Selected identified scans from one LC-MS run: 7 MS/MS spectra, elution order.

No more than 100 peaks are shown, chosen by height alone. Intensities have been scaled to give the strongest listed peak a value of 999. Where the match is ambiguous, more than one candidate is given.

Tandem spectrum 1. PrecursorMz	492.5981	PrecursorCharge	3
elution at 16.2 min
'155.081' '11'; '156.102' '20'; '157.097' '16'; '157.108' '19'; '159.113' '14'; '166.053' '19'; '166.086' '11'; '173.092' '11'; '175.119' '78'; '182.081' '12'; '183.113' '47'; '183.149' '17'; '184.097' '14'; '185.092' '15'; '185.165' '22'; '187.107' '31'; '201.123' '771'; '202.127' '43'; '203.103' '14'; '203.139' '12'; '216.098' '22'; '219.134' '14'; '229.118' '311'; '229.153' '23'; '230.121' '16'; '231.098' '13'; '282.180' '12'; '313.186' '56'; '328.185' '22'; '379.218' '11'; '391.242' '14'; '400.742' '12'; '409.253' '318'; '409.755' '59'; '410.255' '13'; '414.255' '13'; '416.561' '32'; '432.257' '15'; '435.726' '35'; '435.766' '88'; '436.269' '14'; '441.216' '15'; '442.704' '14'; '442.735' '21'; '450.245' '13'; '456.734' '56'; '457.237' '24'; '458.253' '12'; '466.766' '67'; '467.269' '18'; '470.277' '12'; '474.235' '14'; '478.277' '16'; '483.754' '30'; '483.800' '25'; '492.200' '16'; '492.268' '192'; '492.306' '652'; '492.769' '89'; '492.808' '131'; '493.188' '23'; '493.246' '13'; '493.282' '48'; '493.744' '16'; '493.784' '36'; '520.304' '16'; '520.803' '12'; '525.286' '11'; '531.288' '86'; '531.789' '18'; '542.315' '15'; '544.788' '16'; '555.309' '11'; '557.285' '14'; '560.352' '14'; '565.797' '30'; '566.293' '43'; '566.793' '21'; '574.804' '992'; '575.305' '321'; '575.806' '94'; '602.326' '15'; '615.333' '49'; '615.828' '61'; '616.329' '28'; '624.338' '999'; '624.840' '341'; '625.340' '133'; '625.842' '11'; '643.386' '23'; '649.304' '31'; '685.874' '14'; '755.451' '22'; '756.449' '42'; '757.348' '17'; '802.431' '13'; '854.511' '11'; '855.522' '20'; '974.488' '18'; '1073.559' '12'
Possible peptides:
1. DLVSEDTRKGTVR (almost certain)
Protein's organism: Homo sapiens
Identified fragments: y_1 +R 175.119 | y_4 +GTV 432.257 | y_5 +K 560.352 | y_7^2 +TR 409.253 | y_8^2 +D 466.766 | y_9^2 +E 531.288 | y_10^2 +S 574.804 | y_11^2 +V 624.338 | y_11^3 416.561 | b_2 +DL 229.118 | b_3 +V 328.185 | y_1-18 157.108 | y_7-17^2 400.742 | y_8-17^2 458.253 | y_10-18^2 565.797 | y_10-17^2 566.293 | y_11-18^2 615.333 | y_11-17^2 615.828 | a_2 201.123 | internal VS-28 159.113 | internal VS 187.107 | a_2 iso1 202.127 | b_2 iso1 230.121 | y_7^2 iso1 409.755 | y_7^2 iso2 410.255 | y_8^2 iso1 467.269 | y_9^2 iso1 531.789 | y_10-17^2 iso1 566.793 | y_10^2 iso1 575.305 | y_10^2 iso2 575.806 | y_11-17^2 iso1 616.329 | y_11^2 iso1 624.840 | y_11^2 iso2 625.340 | y_11^2 iso3 625.842

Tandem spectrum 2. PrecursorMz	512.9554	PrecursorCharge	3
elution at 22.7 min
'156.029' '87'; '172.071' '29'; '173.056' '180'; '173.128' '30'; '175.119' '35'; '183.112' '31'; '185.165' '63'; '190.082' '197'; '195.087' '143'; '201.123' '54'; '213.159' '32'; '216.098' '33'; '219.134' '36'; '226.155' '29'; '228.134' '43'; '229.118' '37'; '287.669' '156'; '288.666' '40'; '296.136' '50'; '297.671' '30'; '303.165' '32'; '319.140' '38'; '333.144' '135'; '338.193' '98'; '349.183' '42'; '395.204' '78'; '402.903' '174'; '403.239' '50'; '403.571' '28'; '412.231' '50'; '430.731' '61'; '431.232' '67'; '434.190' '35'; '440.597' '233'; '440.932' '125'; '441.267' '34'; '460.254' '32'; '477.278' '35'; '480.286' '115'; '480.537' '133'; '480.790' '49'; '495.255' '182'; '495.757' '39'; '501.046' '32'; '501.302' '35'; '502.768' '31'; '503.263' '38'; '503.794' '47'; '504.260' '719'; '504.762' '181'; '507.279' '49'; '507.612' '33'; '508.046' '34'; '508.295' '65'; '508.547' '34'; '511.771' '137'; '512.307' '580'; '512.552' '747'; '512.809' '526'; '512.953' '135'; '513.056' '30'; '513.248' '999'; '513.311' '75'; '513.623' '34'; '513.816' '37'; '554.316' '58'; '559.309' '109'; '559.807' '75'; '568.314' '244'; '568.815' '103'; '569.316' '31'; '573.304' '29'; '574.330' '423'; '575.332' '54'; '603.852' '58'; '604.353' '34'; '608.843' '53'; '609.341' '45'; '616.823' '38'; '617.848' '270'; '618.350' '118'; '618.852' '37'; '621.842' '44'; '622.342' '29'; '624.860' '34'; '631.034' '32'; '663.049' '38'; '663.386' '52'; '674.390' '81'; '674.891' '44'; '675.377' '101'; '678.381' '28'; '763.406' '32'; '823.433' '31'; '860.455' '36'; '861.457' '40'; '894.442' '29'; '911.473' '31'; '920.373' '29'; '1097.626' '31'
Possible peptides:
1. HGTVKAENGKLVING (almost certain)
Protein's organism: Homo sapiens
Identified fragments: y_2 +NG 190.082 | y_3 +I 303.165 | b_2 +HG 195.087 | b_3 +T 296.136 | b_4 +V 395.204 | b_6^2 +KA 297.671 | b_9 +ENG 894.442 | b_11^2 +KL 568.314 | b_12^2 +V 617.848 | b_13^2 +I 674.390 | y_2-18 172.071 | y_2-17 173.056 | b_6-18^2 288.666 | b_10-18^2 502.768 | b_10-17^2 503.263 | b_11-18^2 559.309 | b_12-18^2 608.843 | precursor-17^3 507.279 | precursor^3 512.953 | precursor-17^3 iso1 507.612 | b_11-18^2 iso1 559.807 | b_11^2 iso1 568.815 | b_11^2 iso2 569.316 | b_12-18^2 iso1 609.341 | b_12^2 iso1 618.350 | b_12^2 iso2 618.852 | b_13^2 iso1 674.891

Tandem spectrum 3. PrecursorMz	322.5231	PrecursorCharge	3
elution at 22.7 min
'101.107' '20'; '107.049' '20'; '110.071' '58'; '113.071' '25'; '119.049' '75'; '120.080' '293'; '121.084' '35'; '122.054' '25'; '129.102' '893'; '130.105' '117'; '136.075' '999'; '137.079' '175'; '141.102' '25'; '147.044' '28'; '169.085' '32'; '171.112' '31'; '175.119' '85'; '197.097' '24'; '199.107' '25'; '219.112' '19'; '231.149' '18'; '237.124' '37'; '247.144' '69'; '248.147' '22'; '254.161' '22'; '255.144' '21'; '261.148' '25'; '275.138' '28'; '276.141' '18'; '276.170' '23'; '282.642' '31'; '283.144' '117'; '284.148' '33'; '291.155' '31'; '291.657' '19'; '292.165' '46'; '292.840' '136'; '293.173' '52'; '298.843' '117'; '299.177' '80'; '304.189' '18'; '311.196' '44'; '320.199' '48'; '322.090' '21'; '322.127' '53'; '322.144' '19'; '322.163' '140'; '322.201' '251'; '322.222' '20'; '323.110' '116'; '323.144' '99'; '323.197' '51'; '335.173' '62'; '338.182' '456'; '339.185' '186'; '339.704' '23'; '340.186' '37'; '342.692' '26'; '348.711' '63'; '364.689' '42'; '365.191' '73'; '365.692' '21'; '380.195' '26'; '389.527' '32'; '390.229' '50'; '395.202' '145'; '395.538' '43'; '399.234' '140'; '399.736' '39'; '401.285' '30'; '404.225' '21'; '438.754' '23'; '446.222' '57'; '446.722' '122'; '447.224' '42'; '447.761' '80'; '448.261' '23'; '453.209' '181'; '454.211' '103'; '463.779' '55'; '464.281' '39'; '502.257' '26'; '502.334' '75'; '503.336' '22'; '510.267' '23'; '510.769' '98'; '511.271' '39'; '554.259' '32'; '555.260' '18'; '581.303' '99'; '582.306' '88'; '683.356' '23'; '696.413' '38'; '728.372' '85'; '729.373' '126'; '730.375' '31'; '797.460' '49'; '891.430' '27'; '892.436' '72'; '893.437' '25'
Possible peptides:
1. APTGHTLRL (almost certain)
Protein's organism: Homo sapiens
Identified fragments: y_3 +LRL 401.285 | y_4 +T 502.334 | y_5^2 +H 320.199 | y_6 +G 696.413 | y_6^2 348.711 | y_7 +T 797.460 | y_7^2 399.234 | y_8^2 +P 447.761 | y_8^3 298.843 | y_5-18^2 311.196 | y_6-18^2 339.704 | y_7-18^2 390.229 | y_8-18^2 438.754 | a_2 141.102 | imm(H) 110.071 | y_8^3 iso1 299.177 | y_7^2 iso1 399.736 | y_8^2 iso1 448.261 | y_4 iso1 503.336

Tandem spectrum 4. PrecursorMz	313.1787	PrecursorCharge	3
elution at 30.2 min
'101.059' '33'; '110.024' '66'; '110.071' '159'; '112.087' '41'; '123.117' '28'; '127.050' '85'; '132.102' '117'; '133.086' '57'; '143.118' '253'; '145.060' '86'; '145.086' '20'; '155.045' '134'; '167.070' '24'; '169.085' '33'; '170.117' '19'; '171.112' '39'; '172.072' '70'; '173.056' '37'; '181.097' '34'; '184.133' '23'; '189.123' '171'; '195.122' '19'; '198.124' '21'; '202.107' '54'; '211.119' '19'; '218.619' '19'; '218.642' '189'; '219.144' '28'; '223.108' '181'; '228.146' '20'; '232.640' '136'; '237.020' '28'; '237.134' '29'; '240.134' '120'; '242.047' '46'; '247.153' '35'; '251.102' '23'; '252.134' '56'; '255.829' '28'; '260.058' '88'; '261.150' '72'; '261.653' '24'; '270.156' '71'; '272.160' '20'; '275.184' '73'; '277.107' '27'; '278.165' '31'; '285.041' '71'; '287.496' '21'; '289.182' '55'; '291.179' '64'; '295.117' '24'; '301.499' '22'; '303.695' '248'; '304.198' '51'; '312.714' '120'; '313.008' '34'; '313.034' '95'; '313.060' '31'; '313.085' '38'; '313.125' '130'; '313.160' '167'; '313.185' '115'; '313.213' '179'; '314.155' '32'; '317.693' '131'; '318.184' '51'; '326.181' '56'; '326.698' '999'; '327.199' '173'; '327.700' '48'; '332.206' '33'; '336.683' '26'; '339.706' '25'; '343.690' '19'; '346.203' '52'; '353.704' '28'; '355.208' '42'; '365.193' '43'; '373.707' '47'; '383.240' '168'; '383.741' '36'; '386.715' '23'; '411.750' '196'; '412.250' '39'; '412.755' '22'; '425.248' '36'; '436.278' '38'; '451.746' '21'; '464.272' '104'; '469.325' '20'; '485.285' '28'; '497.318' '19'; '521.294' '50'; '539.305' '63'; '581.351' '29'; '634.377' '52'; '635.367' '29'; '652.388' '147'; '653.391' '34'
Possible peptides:
1. DGIARVHGL (almost certain)
Protein's organism: Homo sapiens
Identified fragments: y_1 +L 132.102 | y_2 +G 189.123 | y_3 +H 326.181 | y_4 +V 425.248 | y_5 +R 581.351 | y_5^2 291.179 | y_6 +A 652.388 | y_6^2 326.698 | y_7^2 +I 383.240 | y_7^3 255.829 | y_8^2 +G 411.750 | b_2 +DG 173.056 | y_2-18 171.112 | y_6-17 635.367 | y_6-17^2 318.184 | b_2-18 155.045 | a_2 145.060 | internal ARVH 464.272 | imm(H) 110.071 | imm(R-17) 112.087 | y_6^2 iso1 327.199 | y_6^2 iso2 327.700 | y_7^2 iso1 383.741 | y_8^2 iso1 412.250 | y_8^2 iso2 412.755 | y_6 iso1 653.391

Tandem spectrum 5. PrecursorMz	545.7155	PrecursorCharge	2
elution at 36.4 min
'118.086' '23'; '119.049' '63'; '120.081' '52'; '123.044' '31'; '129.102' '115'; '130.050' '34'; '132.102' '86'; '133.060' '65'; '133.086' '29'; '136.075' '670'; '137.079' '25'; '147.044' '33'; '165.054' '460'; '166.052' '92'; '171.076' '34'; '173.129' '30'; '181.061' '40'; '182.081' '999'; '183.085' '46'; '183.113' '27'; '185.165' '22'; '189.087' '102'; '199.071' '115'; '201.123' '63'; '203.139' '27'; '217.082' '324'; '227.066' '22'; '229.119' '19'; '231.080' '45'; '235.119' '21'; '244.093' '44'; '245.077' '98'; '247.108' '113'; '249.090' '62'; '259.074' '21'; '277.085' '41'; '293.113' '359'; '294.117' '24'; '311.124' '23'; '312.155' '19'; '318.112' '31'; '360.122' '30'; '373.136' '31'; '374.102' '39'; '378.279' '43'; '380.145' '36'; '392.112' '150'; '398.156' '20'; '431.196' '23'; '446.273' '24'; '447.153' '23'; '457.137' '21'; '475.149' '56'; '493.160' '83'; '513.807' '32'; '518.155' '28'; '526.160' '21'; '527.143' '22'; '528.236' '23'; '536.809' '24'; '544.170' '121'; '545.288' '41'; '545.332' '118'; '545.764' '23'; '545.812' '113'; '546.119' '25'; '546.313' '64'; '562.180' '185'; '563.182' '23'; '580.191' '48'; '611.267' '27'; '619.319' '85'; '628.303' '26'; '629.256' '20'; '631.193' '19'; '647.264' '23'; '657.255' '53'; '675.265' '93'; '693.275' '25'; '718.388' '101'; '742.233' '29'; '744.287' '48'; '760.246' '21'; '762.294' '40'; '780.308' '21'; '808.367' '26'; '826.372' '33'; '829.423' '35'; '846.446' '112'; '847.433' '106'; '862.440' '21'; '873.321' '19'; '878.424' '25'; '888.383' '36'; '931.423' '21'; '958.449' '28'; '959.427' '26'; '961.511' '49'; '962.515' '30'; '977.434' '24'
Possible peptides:
1. DEM[Oxidation]TSLSEY (almost certain)
Identified fragments: y_1 +Y 182.081 | y_2 +E 311.124 | y_3 +S 398.156 | b_2 +DE 245.077 | b_3 +M[Oxidation] 392.112 | b_4 +T 493.160 | b_5 +S 580.191 | b_6 +L 693.275 | b_7 +S 780.308 | y_2-18 293.113 | y_3-18 380.145 | b_2-18 227.066 | b_3-18 374.102 | b_4-18 475.149 | b_5-18 562.180 | b_6-18 675.265 | b_7-18 762.294 | a_2 217.082 | internal TS-18 171.076 | internal SL-28 173.129 | internal SL-18 183.113 | internal TS 189.087 | internal SL 201.123 | internal M[Oxidation]T-18 231.080 | internal M[Oxidation]T 249.090 | internal EM[Oxidation]-18 259.074 | internal EM[Oxidation] 277.085 | imm(Y) 136.075 | imm(Y) iso1 137.079 | y_1 iso1 183.085 | y_2-18 iso1 294.117 | b_5-18 iso1 563.182

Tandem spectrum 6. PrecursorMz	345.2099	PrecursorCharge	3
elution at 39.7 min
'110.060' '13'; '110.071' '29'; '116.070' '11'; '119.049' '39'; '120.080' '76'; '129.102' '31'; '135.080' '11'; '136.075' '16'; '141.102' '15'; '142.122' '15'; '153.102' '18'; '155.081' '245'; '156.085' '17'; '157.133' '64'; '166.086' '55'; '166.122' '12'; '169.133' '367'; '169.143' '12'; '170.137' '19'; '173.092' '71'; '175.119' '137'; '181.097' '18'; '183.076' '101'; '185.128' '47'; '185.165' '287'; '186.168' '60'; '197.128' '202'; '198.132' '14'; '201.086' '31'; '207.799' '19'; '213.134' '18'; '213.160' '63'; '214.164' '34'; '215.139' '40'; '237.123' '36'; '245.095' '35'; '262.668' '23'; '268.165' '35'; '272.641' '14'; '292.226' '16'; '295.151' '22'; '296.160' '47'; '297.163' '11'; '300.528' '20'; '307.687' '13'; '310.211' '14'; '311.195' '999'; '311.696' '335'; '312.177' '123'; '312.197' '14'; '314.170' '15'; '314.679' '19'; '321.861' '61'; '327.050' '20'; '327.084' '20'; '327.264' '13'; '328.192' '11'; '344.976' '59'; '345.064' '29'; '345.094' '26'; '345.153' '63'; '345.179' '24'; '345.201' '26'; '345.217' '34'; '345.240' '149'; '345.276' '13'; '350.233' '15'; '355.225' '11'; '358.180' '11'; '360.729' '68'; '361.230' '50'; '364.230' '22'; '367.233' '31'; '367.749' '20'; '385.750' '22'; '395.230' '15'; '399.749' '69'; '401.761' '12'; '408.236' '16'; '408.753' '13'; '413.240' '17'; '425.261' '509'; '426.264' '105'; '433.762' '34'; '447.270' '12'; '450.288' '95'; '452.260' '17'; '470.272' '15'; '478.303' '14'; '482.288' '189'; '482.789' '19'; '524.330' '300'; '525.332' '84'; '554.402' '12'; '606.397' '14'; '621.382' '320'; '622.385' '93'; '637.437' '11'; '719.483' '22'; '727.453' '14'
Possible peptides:
1. EALVPVIHR (almost certain)
Protein's organism: Homo sapiens
Identified fragments: y_1 +R 175.119 | y_2 +H 312.177 | y_3 +I 425.261 | y_3^2 213.134 | y_4 +V 524.330 | y_4^2 262.668 | y_5 +P 621.382 | y_5^2 311.195 | y_6^2 +V 360.729 | b_2 +EA 201.086 | b_3 +L 314.170 | b_4 +V 413.240 | y_2-17 295.151 | y_3-17 408.236 | y_7-17^2 408.753 | b_2-18 183.076 | b_3-18 296.160 | b_4-18 395.230 | a_2 173.092 | internal AL-28 157.133 | internal VP-28 169.133 | internal AL 185.128 | internal LV-28 185.165 | internal VP 197.128 | internal LV 213.160 | internal LVP 310.211 | internal PVIH 447.270 | imm(H) 110.071 | internal VP-28 iso1 170.137 | internal LV-28 iso1 186.168 | internal VP iso1 198.132 | b_3-18 iso1 297.163 | y_5^2 iso1 311.696 | y_5^2 iso2 312.197 | y_6^2 iso1 361.230 | y_3 iso1 426.264 | y_4 iso1 525.332 | y_5 iso1 622.385

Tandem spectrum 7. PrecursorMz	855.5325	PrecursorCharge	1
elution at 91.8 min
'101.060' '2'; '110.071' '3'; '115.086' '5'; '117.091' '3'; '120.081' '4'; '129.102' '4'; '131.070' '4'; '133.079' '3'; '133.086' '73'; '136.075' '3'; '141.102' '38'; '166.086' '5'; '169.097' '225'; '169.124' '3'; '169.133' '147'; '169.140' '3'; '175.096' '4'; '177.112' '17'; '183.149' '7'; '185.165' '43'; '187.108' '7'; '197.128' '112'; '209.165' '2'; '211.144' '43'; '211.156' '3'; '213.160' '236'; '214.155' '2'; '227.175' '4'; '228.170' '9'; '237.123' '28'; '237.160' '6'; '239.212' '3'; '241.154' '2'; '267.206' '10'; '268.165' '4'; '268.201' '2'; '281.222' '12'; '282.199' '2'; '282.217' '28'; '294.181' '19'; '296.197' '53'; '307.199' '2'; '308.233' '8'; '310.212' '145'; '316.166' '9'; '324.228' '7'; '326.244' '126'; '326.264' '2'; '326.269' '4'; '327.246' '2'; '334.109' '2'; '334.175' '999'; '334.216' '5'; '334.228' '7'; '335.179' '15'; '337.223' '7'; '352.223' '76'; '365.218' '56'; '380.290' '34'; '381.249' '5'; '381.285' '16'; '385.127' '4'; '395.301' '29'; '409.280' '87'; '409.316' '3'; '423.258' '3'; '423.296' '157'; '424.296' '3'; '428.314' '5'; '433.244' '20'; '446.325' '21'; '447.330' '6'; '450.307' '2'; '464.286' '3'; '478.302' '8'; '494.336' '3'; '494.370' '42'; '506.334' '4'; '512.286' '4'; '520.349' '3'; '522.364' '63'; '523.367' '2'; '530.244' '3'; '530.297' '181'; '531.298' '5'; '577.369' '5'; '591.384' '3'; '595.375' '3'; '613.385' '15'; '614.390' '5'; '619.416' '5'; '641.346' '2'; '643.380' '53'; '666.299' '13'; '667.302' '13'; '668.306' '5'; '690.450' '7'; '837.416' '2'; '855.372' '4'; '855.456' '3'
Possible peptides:
1. VILPVPAF (almost certain)
Protein's organism: Homo sapiens
Identified fragments: y_1 +F 166.086 | y_2 +A 237.123 | y_3 +P 334.175 | y_4 +V 433.244 | y_5 +P 530.297 | y_6 +L 643.380 | b_2 +VI 213.160 | b_3 +L 326.244 | b_4 +P 423.296 | b_5 +V 522.364 | b_6 +P 619.416 | b_7 +A 690.450 | y_3-18 316.166 | a_2 185.165 | a_4 395.301 | a_5 494.370 | internal PA-28 141.102 | internal PA 169.097 | internal PV-28 169.133 | internal LP-28 183.149 | internal PV 197.128 | internal LP 211.144 | internal IL 227.175 | internal VPA 268.165 | internal PVP 294.181 | internal LPV 310.212 | internal ILP 324.228 | internal PVPA 365.218 | imm(F) 120.081 | b_3 iso1 327.246 | y_3 iso1 335.179 | b_4 iso1 424.296 | b_5 iso1 523.367 | y_5 iso1 531.298

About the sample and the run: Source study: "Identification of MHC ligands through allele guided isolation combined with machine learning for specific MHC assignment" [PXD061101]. Taxonomy: Homo sapiens. W6/32 immunoprecipitation of MHC class I from CHAPS lysates, TFA elution, split onto C18 Sep-Pak with 5/20/35/50% ACN or sequential elution, C18 desalting; nanoLC (EASY-nLC 1200, C18-AQ, 44 min) on Orbitrap Exploris 480 / Q Exactive, DDA. Sample conditions: strain: LP-1; material: cell line MHC class I immunopeptides; extract: 20% acetonitrile C18 elution. Protease treatment was omitted before the peptides were measured. The spectra were recorded with HCD fragmentation.